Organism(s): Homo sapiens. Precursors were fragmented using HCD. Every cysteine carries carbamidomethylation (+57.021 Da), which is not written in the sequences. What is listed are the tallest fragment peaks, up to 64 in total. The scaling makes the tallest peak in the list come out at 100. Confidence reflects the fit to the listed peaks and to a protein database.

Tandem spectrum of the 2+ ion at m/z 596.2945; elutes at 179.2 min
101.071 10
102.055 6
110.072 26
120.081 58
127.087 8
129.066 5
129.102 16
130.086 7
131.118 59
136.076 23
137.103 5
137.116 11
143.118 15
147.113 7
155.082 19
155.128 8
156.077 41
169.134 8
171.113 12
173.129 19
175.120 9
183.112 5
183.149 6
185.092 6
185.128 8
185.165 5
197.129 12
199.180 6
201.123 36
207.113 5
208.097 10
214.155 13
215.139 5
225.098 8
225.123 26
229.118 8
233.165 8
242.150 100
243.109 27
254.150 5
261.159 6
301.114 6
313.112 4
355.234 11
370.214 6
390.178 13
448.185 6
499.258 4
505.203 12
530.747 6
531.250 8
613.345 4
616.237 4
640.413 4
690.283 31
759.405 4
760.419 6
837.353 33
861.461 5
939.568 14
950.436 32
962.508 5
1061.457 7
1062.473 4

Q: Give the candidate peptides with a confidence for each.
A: LQLFGQDFSH (confidence 99%)

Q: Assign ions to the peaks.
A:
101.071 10 imm. Q
102.055 6 none
110.072 26 imm. H
120.081 58 imm. F
127.087 8 none
129.066 5 none
129.102 16 none
130.086 7 none
131.118 59 none
136.076 23 none
137.103 5 none
137.116 11 none
143.118 15 none
147.113 7 none
155.082 19 none
155.128 8 none
156.077 41 y_1
169.134 8 none
171.113 12 none
173.129 19 none
175.120 9 none
183.112 5 none
183.149 6 none
185.092 6 none
185.128 8 none
185.165 5 none
197.129 12 none
199.180 6 none
201.123 36 none
207.113 5 none
208.097 10 none
214.155 13 a_2
215.139 5 none
225.098 8 y_2-H2O
225.123 26 b_2-NH3
229.118 8 none
233.165 8 internal LF-CO
242.150 100 b_2
243.109 27 y_2
254.150 5 none
261.159 6 internal LF
301.114 6 internal GQD
313.112 4 none
355.234 11 b_3
370.214 6 none
390.178 13 y_3
448.185 6 internal FGQD
499.258 4 none
505.203 12 y_4
530.747 6 y_9-H2O++
531.250 8 y_9-H2O++ 13C
613.345 4 none
616.237 4 y_5-NH3
640.413 4 none
690.283 31 y_6
759.405 4 none
760.419 6 none
837.353 33 y_7
861.461 5 none
939.568 14 none
950.436 32 y_8
962.508 5 none
1061.457 7 none
1062.473 4 none

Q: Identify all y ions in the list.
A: y1, y2, y3, y4, y6, y7 and y8.

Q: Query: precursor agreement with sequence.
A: Theory gives m/z 596.2933; the error is then +2.0 ppm.

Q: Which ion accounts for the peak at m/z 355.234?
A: It is b_3 at m/z 355.234: the first 3 residues (LQL), charge 1+.